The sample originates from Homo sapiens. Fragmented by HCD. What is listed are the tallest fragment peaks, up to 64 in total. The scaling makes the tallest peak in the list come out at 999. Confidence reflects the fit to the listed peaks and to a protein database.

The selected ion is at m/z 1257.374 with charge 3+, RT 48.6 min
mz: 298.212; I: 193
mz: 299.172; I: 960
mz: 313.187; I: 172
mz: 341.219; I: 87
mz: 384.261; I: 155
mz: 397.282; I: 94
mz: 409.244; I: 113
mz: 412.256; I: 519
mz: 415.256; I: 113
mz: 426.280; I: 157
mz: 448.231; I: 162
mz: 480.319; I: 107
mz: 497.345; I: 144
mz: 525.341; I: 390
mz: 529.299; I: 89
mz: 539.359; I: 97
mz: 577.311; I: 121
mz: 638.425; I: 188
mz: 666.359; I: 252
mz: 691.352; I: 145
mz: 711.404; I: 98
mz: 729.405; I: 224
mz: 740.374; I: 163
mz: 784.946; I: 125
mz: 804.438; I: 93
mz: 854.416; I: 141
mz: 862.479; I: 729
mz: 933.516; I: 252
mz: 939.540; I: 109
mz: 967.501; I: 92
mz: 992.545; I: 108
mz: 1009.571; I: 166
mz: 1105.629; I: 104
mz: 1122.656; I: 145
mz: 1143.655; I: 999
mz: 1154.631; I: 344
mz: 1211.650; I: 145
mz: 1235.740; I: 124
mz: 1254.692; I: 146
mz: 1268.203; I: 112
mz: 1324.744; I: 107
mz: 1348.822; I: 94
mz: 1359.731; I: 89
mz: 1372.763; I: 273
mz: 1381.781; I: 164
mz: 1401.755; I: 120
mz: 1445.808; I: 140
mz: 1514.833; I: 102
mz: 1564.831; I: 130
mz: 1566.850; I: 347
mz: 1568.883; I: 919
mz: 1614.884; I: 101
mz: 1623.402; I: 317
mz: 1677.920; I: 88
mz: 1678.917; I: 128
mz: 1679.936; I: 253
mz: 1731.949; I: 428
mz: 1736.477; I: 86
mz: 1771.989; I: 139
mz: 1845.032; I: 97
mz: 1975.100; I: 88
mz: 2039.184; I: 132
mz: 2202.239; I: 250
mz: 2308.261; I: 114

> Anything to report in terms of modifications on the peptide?
No, nothing to report.

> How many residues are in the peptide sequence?
Peptide length = 34 residues.

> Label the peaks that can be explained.
298.212 (internal ALL) | 299.172 (b3) | 313.187 (internal QAL) | 341.219 (internal LLN) | 384.261 (a4) | 412.256 (b4) | 415.256 (y4) | 448.231 (internal PVHN) | 497.345 (a5) | 525.341 (b5) | 529.299 (y5) | 577.311 (internal PTHQI) | 638.425 (b6) | 666.359 (y6) | 740.374 (internal PTHQIY) | 784.946 (y15++) | 862.479 (y8) | 933.516 (y9) | 992.545 (b9-NH3) | 1009.571 (b9) | 1105.629 (b10-NH3) | 1122.656 (b10) | 1143.655 (y11) | 1154.631 (y21++) | 1211.650 (y22++) | 1235.740 (b11) | 1254.692 (y12-NH3) | 1268.203 (y23++) | 1324.744 (y24++) | 1348.822 (b12) | 1372.763 (y13) | 1445.808 (y26++) | 1566.850 (y28++) | 1568.883 (y15) | 1614.884 (y29-NH3++) | 1623.402 (y29++) | 1679.936 (y30++) | 1731.949 (y16) | 1736.477 (y31++) | 1771.989 (y32++) | 1845.032 (y17) | 2039.184 (b18) | 2202.239 (b19) | 2308.261 (y21)

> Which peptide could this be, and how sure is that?
VQALLLNQELLLNPTHQIYPVTQPLAPVHNPISV (high)

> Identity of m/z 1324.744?
The ion y24++ accounts for m/z 1324.744: the last 24 residues (LLNPTHQIYPVTQPLAPVHNPISV), charge 2+.

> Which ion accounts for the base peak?
m/z 1143.655 is due to y11, that is, the last 11 residues (PLAPVHNPISV), charge 1+.

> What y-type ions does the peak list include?
y4, y5, y6, y8, y9, y11, y13, y15, y16, y17, y21, y22, y23, y24, y26, y28, y29, y30, y31 and y32.